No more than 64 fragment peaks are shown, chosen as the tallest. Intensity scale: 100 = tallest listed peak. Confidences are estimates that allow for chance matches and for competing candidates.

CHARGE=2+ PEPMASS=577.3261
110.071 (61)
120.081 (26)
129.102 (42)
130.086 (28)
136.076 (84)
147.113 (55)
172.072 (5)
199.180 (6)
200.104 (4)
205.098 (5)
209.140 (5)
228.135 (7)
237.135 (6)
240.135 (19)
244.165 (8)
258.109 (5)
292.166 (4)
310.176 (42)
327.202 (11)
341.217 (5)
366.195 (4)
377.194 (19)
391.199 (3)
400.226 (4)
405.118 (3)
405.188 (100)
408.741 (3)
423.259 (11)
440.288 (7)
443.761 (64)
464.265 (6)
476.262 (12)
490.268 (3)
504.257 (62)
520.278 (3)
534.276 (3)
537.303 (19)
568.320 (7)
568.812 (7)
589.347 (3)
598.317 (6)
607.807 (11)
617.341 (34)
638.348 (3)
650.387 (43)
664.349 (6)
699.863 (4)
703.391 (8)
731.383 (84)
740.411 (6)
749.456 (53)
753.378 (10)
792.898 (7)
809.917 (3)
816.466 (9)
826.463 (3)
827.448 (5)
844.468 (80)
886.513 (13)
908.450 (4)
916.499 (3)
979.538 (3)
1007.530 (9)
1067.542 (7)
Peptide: KDRM(+15.99)LALYK (confidence 0.95)
Elemental formula: C51H88N14O14S
Theoretical neutral mass: 1152.6325 Da
Precursor mass error: +4.4 ppm
Explained intensity: 40%
Backbone bonds with an ion: 4 of 8
Source protein: Peptidase M16 domain protein (Celly_1214, F0RG76)
Precursor neutral mass: 1152.638 Da
Stretches of unproven order: K1-R3, M4-A6
Ion assignments:
129.10 y1-H2O
130.09 y1-NH3
136.08 imm(Y)
147.11 y1
292.17 y2-H2O
310.18 y2
366.20 b6++
400.23 b3
423.26 y3
568.32 prec-H2O++
568.81 prec-NH3++
703.39 a6
731.38 b6
826.46 b7-H2O
827.45 b7-NH3
844.47 b7
979.54 a8
1007.53 b8

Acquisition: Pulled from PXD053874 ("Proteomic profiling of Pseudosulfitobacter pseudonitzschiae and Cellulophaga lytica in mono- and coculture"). Species in the dataset: Cellulophaga lytica and Pseudosulfitobacter pseudonitzschiae. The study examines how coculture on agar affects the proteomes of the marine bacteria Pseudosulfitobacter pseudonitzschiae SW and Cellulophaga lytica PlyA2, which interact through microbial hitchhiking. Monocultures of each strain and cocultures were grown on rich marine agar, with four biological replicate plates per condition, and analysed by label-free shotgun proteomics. Protease for the digest: trypsin. Measured on Orbitrap Exploris 480 (HCD).